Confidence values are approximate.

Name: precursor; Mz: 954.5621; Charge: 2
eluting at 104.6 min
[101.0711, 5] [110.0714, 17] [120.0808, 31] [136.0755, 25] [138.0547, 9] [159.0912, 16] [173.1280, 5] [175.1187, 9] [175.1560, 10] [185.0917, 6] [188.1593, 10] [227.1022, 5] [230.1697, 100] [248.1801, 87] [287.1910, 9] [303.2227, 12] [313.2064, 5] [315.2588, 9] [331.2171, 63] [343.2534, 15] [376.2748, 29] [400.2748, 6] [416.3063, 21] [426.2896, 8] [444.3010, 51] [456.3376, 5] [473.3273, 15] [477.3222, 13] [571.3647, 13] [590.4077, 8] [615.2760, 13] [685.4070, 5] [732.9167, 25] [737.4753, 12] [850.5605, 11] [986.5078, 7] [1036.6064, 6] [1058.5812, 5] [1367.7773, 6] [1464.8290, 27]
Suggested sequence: [+229.1629]-TIPPSFADIFLTK[+229.1629]
Chance of being right: 0.99
Mass error: -4.1 ppm | Explained intensity: 59% | Cleavages seen: 8 of 12 | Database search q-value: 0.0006 | Neutral mass: 1907.110 Da | Residues whose order the peaks leave open: P4-D8
Fragment ions:
- 120.0808: imm(F)
- 185.0917: PS internal
- 230.1697: cleaved tag
- 303.2227: a1
- 331.2171: b1
- 376.2748: y1
- 416.3063: a2
- 426.2896: b2-H2O
- 444.3010: b2
- 477.3222: y2
- 590.4077: y3
- 615.2760: PPSFAD internal
- 732.9167: y11^2+
- 737.4753: y4
- 850.5605: y5
- 1367.7773: y10
- 1464.8290: y11

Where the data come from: Taxon: Bos taurus. Naturally occurring bovine mastitis was studied by quantifying milk and serum proteome changes in healthy cows, cows with subclinical mastitis and cows with clinical mastitis. Samples from individual cows were TMT sixplex labelled together with a pooled internal standard and analysed by shotgun LC-MS/MS; these runs are the serum sets. Recorded for this sample: material: serum. The digest was prepared with trypsin. Tandem mass spectra were obtained on Q Exactive.